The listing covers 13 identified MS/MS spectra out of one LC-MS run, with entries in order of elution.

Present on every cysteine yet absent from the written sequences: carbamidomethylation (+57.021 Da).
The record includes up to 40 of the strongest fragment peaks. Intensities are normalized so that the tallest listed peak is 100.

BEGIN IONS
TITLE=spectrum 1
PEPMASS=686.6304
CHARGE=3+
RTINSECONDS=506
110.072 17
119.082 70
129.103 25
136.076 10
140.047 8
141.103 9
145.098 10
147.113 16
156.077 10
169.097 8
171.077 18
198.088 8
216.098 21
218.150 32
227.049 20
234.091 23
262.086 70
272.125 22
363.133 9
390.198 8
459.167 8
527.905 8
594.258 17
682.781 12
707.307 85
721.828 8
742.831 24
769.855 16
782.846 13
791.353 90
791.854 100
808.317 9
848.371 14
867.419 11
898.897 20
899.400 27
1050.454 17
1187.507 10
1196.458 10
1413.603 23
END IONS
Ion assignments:
y1: 147.11
y2: 218.15
y4: 390.20
y7: 808.32
y10: 1050.45
y11: 1187.51
y11²⁺: 594.26
y13: 1413.60
y13²⁺: 707.31
y14²⁺: 742.83
y15²⁺: 791.35
y16²⁺: 848.37
y17²⁺: 898.90
b2: 262.09
b3: 363.13
y1-H2O: 129.10
y15-NH3²⁺: 782.85
b4-H2O: 459.17
a2: 234.09
internal PA-CO: 141.10
internal PA: 169.10
internal TN-H2O: 198.09
internal TN: 216.10
imm(H): 110.07
y15²⁺ M+1: 791.85
y17²⁺ M+1: 899.40
Sequence: TCTNPAPEHGGKECEGDAK
P(correct): 0.99
Precursor mass error: +5.6 ppm
Neutral mass: 2056.869 Da
Order not shown by the fragments: T1-C2, P7-E8, G10-K12, E13-E15, G16-D17

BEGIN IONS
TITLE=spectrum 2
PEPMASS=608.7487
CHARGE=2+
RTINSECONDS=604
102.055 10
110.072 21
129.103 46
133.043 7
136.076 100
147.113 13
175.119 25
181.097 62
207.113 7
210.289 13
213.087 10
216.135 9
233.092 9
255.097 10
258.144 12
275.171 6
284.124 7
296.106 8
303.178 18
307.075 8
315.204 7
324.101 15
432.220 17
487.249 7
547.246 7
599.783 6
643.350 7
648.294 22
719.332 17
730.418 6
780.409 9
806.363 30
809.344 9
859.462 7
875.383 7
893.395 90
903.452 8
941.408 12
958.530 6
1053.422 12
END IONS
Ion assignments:
y1: 175.12
y2: 303.18
y3: 432.22
y4: 547.25
y5: 648.29
y6: 719.33
y7: 806.36
y8: 893.40
y9: 1053.42
b2: 324.10
y8-H2O: 875.38
a2: 296.11
imm(E): 102.06
imm(C(cam)): 133.04
imm(Y): 136.08
Sequence: YCSSATDEQR
P(correct): 0.99
Precursor mass error: +0.2 ppm
Neutral mass: 1215.483 Da
Order not shown by the fragments: none

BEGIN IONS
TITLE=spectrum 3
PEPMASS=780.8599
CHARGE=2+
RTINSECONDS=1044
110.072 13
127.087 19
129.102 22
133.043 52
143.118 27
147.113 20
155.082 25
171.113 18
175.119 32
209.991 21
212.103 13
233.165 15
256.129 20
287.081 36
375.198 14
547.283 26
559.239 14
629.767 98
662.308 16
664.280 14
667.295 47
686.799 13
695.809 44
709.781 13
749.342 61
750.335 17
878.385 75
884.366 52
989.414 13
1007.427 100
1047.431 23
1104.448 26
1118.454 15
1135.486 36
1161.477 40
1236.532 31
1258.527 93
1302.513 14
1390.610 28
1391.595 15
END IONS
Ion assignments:
y1: 175.12
y3: 375.20
y5: 547.28
y6: 662.31
y7: 749.34
y8: 878.39
y9: 1007.43
y10: 1135.49
y11: 1236.53
y12²⁺: 667.30
y13: 1390.61
y13²⁺: 695.81
b2: 171.11
y9-H2O: 989.41
y10-NH3: 1118.45
y10-H2O²⁺: 559.24
y13-H2O²⁺: 686.80
a2: 143.12
internal GP-CO: 127.09
internal GP: 155.08
internal GPT: 256.13
Sequence: AVGPTQEESDTAAER
P(correct): 0.99
Precursor mass error: -0.7 ppm
Neutral mass: 1559.705 Da
Order not shown by the fragments: A1-V2, T11-A12, A13-E14

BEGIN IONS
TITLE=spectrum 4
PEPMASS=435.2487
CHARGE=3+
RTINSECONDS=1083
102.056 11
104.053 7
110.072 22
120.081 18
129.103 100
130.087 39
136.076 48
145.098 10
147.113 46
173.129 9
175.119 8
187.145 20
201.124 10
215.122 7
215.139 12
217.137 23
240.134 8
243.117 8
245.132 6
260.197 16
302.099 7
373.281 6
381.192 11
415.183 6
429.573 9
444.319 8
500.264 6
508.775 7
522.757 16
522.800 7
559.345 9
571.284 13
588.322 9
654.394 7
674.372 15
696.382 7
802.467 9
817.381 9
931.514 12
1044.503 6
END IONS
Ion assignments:
y1: 147.11
y2: 260.20
y3: 373.28
y3²⁺: 187.15
y4: 444.32
y5: 559.35
y6: 674.37
y7: 802.47
y8: 931.51
y9²⁺: 522.80
y10²⁺: 588.32
y1-H2O: 129.10
y1-NH3: 130.09
b2-NH3: 243.12
parent-NH3³⁺: 429.57
internal DDA: 302.10
internal DDAL: 415.18
imm(E): 102.06
imm(M): 104.05
Sequence: KMIEKDDALLK
P(correct): 0.99
Precursor mass error: +2.0 ppm
Neutral mass: 1302.724 Da
Order not shown by the fragments: none

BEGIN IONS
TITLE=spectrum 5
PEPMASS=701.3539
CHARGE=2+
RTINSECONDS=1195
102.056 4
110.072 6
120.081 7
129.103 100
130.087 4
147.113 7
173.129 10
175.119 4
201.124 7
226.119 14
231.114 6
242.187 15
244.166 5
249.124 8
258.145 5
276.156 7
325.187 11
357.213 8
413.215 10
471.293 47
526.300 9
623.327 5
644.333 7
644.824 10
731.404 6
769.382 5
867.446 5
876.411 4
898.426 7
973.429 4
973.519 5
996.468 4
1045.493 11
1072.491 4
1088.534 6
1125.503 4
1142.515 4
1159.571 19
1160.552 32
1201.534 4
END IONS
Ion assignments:
y1: 147.11
y2: 276.16
y3: 413.22
y4: 526.30
y6: 769.38
y7: 898.43
y8: 1045.49
b2: 242.19
b3: 357.21
b7: 876.41
y1-H2O: 129.10
y1-NH3: 130.09
y2-H2O: 258.15
y9-H2O: 1142.52
imm(E): 102.06
imm(H): 110.07
imm(F): 120.08
Sequence: LKDFEQDLHEK
P(correct): 0.99
Precursor mass error: -0.2 ppm
Neutral mass: 1400.693 Da
Order not shown by the fragments: L1-K2, Q6-D7

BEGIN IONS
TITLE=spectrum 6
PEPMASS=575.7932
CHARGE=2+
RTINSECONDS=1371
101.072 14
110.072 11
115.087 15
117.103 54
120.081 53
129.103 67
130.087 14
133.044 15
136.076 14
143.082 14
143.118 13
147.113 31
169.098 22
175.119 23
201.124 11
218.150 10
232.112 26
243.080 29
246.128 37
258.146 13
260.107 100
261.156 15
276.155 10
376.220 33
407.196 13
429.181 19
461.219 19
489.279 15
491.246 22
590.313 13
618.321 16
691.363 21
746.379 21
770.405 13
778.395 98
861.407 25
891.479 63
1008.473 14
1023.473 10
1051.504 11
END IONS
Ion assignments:
y1: 147.11
y2: 218.15
y4: 376.22
y5: 491.25
y5²⁺: 246.13
y6: 590.31
y7: 691.36
y8: 778.40
y9: 891.48
y10: 1051.50
b2: 260.11
y1-H2O: 129.10
y1-NH3: 130.09
y2-NH3: 201.12
a2: 232.11
imm(C(cam)): 133.04
Sequence: VCISTVDGTAK
P(correct): 0.99
Precursor mass error: +1.6 ppm
Neutral mass: 1149.572 Da
Order not shown by the fragments: G8-T9
Further peaks fit a co-eluting peptide: AAFDQEVNTR, charge 2, m/z 575.78; its peaks: b2 143.08, y1 175.12, y4 489.28, y5 618.32, y6 746.38, y7 861.41, y8 1008.47

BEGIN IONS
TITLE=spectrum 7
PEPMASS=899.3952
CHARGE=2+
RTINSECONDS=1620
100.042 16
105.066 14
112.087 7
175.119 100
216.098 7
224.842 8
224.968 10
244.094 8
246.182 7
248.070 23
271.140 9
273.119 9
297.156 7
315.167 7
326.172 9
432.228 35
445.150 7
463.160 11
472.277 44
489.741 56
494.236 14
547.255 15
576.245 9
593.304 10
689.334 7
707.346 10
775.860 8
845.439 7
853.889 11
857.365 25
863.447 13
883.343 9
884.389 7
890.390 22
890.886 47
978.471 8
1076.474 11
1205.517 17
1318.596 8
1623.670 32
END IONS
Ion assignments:
y1: 175.12
y4: 494.24
y5: 593.30
y6: 707.35
y7: 863.45
y7²⁺: 432.23
y8: 978.47
y8²⁺: 489.74
y9²⁺: 547.26
y13²⁺: 775.86
b2: 248.07
b4: 463.16
b5: 576.25
b14: 1623.67
y2-NH3: 273.12
y6-H2O: 689.33
y7-H2O: 845.44
y9-NH3: 1076.47
y10-NH3: 1205.52
y11-NH3: 1318.60
b4-H2O: 445.15
parent-H2O²⁺: 890.39
parent-NH3²⁺: 890.89
internal SQ: 216.10
internal NVG: 271.14
imm(R-NH3): 112.09
Sequence: SCSQLEDDRNVGFDR
P(correct): 0.99
Precursor mass error: +0.6 ppm
Neutral mass: 1796.776 Da
Order not shown by the fragments: S1-C2, S3-Q4, G12-D14

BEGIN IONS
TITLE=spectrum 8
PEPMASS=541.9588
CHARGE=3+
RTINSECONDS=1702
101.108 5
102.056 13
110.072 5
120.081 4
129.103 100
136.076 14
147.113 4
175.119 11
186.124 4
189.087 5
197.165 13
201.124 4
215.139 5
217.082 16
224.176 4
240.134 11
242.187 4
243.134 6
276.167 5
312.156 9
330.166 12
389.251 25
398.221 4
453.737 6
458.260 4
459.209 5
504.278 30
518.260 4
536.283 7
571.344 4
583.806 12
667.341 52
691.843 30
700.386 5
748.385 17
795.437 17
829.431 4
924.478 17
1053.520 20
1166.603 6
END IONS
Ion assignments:
y1: 175.12
y2: 276.17
y3: 389.25
y4: 504.28
y5: 667.34
y6: 795.44
y6²⁺: 398.22
y7: 924.48
y8: 1053.52
y9: 1166.60
y9²⁺: 583.81
y11²⁺: 691.84
y12²⁺: 748.39
b2: 242.19
b4: 458.26
b5: 571.34
b6: 700.39
b7: 829.43
y3-H2O²⁺: 186.12
y7-H2O²⁺: 453.74
y8-H2O²⁺: 518.26
b2-H2O: 224.18
a1: 101.11
parent-NH3³⁺: 536.28
internal SE-CO: 189.09
internal LS: 201.12
internal LT: 215.14
internal SE: 217.08
internal EI: 243.13
internal LSE-H2O: 312.16
internal LSE: 330.17
internal SEIE: 459.21
imm(E): 102.06
imm(Y): 136.08
Sequence: KLSEIEEKYDLTR
P(correct): 0.99
Precursor mass error: +1.9 ppm
Neutral mass: 1622.855 Da
Order not shown by the fragments: S3-E4

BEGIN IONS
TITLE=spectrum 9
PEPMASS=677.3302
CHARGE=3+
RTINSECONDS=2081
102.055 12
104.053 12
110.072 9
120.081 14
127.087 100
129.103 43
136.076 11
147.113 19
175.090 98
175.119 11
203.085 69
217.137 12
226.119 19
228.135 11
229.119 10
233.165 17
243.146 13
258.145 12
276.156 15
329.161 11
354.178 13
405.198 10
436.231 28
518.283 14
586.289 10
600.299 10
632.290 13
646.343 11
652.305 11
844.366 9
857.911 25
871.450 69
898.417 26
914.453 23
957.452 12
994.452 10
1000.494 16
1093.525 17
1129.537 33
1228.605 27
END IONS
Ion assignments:
y1: 147.11
y2: 276.16
y3: 405.20
y4: 518.28
y5: 646.34
y7: 871.45
y7²⁺: 436.23
y8: 1000.49
y9: 1129.54
y10: 1228.61
y14²⁺: 857.91
y15²⁺: 914.45
b2: 203.09
y1-H2O: 129.10
y2-H2O: 258.15
a2: 175.09
internal PQ: 226.12
internal ID: 229.12
internal NK: 243.15
internal PQQ: 354.18
imm(E): 102.06
imm(M): 104.05
Sequence: AMIDENKVEEPQQLEEK
P(correct): 0.99
Precursor mass error: +0.7 ppm
Neutral mass: 2028.969 Da
Order not shown by the fragments: A1-M2, D4-K7, P11-Q12

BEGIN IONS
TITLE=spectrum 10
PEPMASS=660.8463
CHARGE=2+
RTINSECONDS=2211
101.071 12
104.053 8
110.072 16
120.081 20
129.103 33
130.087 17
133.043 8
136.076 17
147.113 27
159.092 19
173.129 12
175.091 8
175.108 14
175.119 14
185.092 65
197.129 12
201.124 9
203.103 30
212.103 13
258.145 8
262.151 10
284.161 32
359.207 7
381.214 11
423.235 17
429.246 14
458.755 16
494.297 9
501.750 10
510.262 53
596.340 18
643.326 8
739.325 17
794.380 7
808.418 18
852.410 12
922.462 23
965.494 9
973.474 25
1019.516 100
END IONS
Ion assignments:
y1: 147.11
y3: 381.21
y4: 494.30
y7: 808.42
y8: 922.46
y9: 1019.52
y9²⁺: 510.26
b2: 203.10
y1-H2O: 129.10
y1-NH3: 130.09
y9-NH3²⁺: 501.75
b2-H2O: 185.09
b3-H2O: 284.16
a2: 175.11
internal TV-CO: 173.13
internal VP: 197.13
internal TV: 201.12
internal PN: 212.10
imm(Q): 101.07
imm(F): 120.08
Sequence: TTVPNGEQLSFK
P(correct): 0.99
Precursor mass error: +4.5 ppm
Neutral mass: 1319.678 Da
Order not shown by the fragments: G6-Q8, S10-F11

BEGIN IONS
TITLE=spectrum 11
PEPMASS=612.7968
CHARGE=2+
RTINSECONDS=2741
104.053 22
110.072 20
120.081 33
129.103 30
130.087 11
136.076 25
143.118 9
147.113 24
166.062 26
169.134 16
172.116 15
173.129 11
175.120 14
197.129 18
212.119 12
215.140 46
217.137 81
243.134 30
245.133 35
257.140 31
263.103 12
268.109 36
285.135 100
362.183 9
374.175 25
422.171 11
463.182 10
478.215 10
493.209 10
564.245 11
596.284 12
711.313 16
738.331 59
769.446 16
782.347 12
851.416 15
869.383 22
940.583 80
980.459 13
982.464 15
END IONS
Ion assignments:
y1: 147.11
y4: 478.22
y6: 738.33
y7: 851.42
y8: 980.46
b2: 245.13
b3: 374.18
y1-H2O: 129.10
y1-NH3: 130.09
a2: 217.14
internal PYSD: 463.18
imm(M): 104.05
imm(Y): 136.08
Sequence: MLELPYSDEK
P(correct): 0.99
Precursor mass error: +3.8 ppm
Neutral mass: 1223.579 Da
Order not shown by the fragments: M1-L2, P5-Y6, S7-E9

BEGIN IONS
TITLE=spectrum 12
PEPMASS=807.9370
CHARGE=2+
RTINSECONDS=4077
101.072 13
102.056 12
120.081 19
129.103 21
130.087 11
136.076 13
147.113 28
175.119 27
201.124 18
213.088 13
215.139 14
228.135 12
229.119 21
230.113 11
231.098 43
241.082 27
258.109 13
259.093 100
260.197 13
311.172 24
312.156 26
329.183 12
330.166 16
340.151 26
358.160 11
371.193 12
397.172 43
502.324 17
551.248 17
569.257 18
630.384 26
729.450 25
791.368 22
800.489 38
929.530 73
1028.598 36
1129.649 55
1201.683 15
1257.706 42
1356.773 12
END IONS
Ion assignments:
y1: 147.11
y2: 260.20
y4: 502.32
y5: 630.38
y6: 729.45
y7: 800.49
y8: 929.53
y9: 1028.60
y10: 1129.65
y12: 1257.71
y13: 1356.77
b2: 259.09
b3: 358.16
y1-H2O: 129.10
y1-NH3: 130.09
b2-H2O: 241.08
b3-H2O: 340.15
b4-H2O: 397.17
b6-H2O: 569.26
a1: 102.06
a2: 231.10
a3: 330.17
internal TV: 201.12
internal VQ: 228.14
internal EV: 229.12
internal GAT: 230.11
internal QE: 258.11
internal VGAT: 329.18
internal QEL: 371.19
imm(Q): 101.07
Sequence: EEVGATVEAVQELIK
P(correct): 0.99
Precursor mass error: +5.1 ppm
Neutral mass: 1613.859 Da
Order not shown by the fragments: G4-A5, E12-L13

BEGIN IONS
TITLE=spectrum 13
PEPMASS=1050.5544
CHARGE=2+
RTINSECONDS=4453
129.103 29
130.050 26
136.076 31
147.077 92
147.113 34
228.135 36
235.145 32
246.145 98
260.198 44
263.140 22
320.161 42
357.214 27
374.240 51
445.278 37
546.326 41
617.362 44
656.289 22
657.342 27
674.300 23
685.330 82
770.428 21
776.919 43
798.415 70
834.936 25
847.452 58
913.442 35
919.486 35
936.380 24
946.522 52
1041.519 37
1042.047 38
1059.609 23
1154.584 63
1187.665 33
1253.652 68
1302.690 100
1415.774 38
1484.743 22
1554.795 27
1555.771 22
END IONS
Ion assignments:
y1: 147.11
y2: 260.20
y3: 374.24
y4: 445.28
y5: 546.33
y6: 617.36
y8: 847.45
y9: 946.52
y10: 1059.61
y11: 1187.67
y12: 1302.69
y13: 1415.77
y14²⁺: 776.92
y17²⁺: 919.49
b2: 263.14
b3: 320.16
b6: 685.33
b7: 798.42
b8: 913.44
b10: 1154.58
b11: 1253.65
b14: 1554.80
y1-H2O: 129.10
y3-NH3: 357.21
a2: 235.15
parent-NH3²⁺: 1042.05
internal NI: 228.14
imm(Y): 136.08
Sequence: VYGIDHIDQLVTEATANIK
P(correct): 0.99
Precursor mass error: +2.1 ppm
Neutral mass: 2099.094 Da
Order not shown by the fragments: V1-Y2, I4-D5, T12-E13

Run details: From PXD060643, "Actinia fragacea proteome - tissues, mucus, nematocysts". Species sampled: Actinia fragacea. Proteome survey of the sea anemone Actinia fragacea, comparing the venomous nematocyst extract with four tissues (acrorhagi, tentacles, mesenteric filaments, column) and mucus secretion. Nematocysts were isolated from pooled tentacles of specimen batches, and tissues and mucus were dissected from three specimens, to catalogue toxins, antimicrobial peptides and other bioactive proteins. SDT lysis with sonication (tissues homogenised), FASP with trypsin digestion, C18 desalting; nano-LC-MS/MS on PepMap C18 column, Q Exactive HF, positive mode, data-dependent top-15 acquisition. Digestion was done with trypsin. The instrument was Q Exactive HF, and the fragmentation method was HCD.